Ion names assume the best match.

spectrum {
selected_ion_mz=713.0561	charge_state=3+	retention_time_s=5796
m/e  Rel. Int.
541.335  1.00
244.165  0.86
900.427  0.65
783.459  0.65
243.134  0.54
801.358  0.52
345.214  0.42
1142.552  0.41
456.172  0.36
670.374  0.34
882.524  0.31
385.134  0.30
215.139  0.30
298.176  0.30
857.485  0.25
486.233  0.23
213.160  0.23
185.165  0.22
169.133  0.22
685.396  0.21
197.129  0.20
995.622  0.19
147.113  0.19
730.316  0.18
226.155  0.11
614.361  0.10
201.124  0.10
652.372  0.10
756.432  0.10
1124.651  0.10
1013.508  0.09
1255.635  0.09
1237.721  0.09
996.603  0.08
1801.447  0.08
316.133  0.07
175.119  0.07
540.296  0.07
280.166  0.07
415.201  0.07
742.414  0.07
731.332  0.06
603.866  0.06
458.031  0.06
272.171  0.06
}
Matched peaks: 147.113: y1 +K, 244.165: y2 +P, 345.214: y3 +T, 541.335: y5 +PV, 670.374: y6 +E, 783.459: y7 +L, 882.524: y8 +V, 995.622: y9 +L, 1124.651: y10 +E, 1237.721: y11 +I, 415.201: b4, 486.233: b5 +A, 730.316: b7 +PM(ox), 801.358: b8 +A, 900.427: b9 +V, 1013.508: b10 +I, 1142.552: b11 +E, 1255.635: b12 +L, 226.155: y2-18, 652.372: y6-18, 169.133: int. PV-28, 185.165: int. VI-28, 197.129: int. PV, 201.124: int. VT, 213.160: int. VI, 215.139: int. IE-28, 243.134: int. IE, 280.166: int. PVT-18, 298.176: int. PVT, 316.133: int. APM(ox)
Likeliest peptide: KGDNAPM(ox)AVIELVLEPVTPK (confident)
Formula: C95H161N23O30S; Monoisotopic mass: 2136.1500 Da; Precursor error: -1.7 ppm; Backbone bonds with an ion: 14 of 19

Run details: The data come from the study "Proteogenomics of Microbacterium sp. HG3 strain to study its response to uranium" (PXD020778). The origin of the sample is Microbacterium sp. Sample details: strain: HG3. The proteins had been digested by trypsin. Instrument of acquisition: Q Exactive HF.